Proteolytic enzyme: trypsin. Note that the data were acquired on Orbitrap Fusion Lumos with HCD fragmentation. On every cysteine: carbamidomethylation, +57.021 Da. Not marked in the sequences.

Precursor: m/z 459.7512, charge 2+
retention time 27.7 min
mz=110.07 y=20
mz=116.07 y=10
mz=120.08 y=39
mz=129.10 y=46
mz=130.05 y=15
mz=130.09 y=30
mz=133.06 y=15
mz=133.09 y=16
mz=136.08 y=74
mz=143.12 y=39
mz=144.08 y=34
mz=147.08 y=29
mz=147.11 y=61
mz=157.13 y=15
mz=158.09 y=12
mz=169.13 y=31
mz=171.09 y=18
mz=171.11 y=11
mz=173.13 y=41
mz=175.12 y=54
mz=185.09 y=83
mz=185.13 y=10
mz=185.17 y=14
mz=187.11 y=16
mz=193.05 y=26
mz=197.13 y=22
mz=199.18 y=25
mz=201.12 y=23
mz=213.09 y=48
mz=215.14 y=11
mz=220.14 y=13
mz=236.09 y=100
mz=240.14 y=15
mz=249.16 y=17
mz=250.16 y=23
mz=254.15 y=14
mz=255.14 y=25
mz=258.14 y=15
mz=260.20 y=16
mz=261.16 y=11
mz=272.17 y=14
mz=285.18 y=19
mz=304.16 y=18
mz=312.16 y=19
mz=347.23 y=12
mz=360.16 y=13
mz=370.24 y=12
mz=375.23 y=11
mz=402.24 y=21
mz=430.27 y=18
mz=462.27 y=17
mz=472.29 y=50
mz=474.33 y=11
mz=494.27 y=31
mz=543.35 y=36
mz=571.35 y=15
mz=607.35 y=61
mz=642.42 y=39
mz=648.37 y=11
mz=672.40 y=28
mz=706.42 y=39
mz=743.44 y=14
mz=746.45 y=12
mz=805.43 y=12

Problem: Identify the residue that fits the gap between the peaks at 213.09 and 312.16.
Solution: They sit 99.07 apart, and that matches valine (V) (residue mass 99.07).

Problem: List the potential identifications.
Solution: DPVLM[+15.9949]SLK 99%

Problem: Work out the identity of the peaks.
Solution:
  147.11 y1
  260.20 y2
  347.23 y3
  494.27 y4
  607.35 y5
  706.42 y6
  402.24 y7++
  213.09 b2
  312.16 b3
  129.10 y1-H2O
  130.09 y1-NH3
  430.27 y4-CH4SO
  543.35 y5-CH4SO
  642.42 y6-CH4SO
  370.24 y7-CH4SO++
  185.09 a2

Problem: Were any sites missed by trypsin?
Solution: No missed cleavages.

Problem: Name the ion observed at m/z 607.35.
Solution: m/z: 607.35 | Ion: y5 | Description: the last 5 residues (LMSLK), charge 1+

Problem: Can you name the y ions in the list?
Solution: y1, y2, y3, y4, y5, y6 and y7.